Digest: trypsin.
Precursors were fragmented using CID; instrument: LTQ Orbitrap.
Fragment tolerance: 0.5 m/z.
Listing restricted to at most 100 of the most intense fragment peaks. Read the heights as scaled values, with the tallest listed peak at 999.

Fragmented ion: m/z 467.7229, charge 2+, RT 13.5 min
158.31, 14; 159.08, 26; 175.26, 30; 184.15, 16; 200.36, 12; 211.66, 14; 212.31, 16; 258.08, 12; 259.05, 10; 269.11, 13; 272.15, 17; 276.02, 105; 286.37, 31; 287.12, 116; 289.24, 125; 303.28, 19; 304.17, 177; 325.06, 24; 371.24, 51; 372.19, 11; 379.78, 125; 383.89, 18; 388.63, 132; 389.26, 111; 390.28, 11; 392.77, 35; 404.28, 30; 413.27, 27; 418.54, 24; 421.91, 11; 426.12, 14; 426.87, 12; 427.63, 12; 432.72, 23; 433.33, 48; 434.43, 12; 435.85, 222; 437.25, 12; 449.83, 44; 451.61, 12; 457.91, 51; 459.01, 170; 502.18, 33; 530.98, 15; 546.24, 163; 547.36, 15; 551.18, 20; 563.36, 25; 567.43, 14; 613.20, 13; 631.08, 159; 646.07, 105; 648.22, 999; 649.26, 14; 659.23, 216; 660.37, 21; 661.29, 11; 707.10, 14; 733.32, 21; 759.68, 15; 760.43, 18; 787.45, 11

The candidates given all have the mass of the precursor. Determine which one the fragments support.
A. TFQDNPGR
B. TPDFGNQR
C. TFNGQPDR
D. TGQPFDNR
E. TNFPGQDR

Candidate D: TGQPFDNR. The matched b and y ions number 2 for A, 3 for B, 4 for C, 14 for D and 4 for E.

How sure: 0.99
Annotation:
m/z 159.08: b2
m/z 175.26: y1
m/z 276.02: y4 2+
m/z 287.12: b3
m/z 289.24: y2
m/z 379.78: y6-H2O 2+
m/z 388.63: y6 2+
m/z 404.28: y3
m/z 459.01: p-H2O 2+
m/z 551.18: y4
m/z 646.07: b6
m/z 648.22: y5
m/z 649.26: y5 iso1